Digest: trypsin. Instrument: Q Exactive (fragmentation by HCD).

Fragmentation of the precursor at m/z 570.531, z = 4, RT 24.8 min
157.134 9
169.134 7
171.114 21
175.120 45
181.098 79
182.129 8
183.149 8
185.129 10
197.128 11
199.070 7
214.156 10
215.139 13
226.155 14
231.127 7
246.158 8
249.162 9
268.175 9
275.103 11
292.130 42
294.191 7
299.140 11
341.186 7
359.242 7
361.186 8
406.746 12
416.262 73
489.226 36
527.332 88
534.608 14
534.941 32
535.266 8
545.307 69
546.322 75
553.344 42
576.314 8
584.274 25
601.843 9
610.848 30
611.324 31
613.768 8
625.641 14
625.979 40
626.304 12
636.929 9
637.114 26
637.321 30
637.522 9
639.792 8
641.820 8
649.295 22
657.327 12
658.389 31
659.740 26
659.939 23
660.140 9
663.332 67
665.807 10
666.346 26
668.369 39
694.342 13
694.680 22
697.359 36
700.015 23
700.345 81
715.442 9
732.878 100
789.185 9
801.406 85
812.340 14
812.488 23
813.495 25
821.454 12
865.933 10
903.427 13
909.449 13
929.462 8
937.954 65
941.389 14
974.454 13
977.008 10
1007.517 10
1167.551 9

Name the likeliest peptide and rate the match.
YQLGSEHAERTGEYLEGIAR - confident, 99%

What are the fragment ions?
175.120 (y1+), 246.158 (y2+), 275.103 (b2-NH3+), 292.130 (b2+), 359.242 (y3+), 416.262 (y4+), 534.608 (y14+++), 545.307 (y5+), 625.641 (y17+++), 658.389 (y6+), 663.332 (y18+++), 697.359 (y12++), 732.878 (y13++), 801.406 (y14++), 821.454 (y7+), 865.933 (y15++), 909.449 (y16++), 937.954 (y17++), 1007.517 (y9+)

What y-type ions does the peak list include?
y1, y2, y3, y4, y5, y6, y7, y9, y12, y13, y14, y15, y16, y17 and y18.

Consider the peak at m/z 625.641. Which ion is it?
mz=625.641; ion=y17+++; description=the last 17 residues (GSEHAERTGEYLEGIAR), charge 3+

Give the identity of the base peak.
Ion: y13++. m/z: 732.878. Corresponds to the last 13 residues (AERTGEYLEGIAR), charge 2+.

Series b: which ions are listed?
b2.